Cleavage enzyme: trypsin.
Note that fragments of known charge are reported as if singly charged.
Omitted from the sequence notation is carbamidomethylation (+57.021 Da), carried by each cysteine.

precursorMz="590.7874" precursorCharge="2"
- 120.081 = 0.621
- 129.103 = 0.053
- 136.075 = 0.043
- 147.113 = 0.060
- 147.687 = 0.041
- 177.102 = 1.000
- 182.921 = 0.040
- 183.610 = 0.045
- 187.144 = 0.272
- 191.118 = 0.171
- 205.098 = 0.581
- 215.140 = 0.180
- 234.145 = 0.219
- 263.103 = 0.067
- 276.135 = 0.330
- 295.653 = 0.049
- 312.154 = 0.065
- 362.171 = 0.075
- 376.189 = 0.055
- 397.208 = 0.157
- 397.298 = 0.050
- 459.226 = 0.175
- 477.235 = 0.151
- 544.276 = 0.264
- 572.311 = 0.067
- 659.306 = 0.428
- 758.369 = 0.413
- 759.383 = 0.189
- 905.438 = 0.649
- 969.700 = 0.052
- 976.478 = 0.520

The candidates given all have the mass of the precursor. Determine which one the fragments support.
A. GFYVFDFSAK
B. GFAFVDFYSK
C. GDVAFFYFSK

GFAFVDFYSK, candidate B.

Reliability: 99%
Ions assigned: imm. F (120.081), y1-H2O+ (129.103), imm. Y (136.075), y1+ (147.113), a2+ (177.102), b2+ (205.098), y2+ (234.145), internal DF (263.103), b3+ (276.135), internal FVD (362.171), y3+ (397.208), y4+ (544.276), y5+ (659.306), y6+ (758.369), y7+ (905.438), y8+ (976.478)